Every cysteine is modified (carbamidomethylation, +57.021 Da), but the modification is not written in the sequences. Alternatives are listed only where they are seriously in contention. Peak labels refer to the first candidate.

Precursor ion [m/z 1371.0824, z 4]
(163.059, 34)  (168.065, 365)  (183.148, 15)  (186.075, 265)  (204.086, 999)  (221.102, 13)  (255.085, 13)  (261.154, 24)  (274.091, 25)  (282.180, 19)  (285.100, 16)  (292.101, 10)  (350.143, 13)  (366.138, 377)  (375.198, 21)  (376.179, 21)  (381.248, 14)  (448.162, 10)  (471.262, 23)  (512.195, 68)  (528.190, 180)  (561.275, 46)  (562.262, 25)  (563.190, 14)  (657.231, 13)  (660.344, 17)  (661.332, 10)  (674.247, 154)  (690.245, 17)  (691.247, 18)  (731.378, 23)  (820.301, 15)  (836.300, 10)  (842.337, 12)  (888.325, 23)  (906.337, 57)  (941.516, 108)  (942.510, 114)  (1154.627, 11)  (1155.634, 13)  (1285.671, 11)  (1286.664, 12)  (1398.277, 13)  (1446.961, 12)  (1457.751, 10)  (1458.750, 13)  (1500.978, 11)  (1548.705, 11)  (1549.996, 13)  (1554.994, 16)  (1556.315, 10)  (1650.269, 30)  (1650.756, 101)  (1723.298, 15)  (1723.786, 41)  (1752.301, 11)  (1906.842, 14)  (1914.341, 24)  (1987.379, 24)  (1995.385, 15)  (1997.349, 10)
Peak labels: none
Assignment: unassigned
Precursor neutral mass: 5480.300 Da

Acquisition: Protein digestion was performed with trypsin. These are HCD spectra.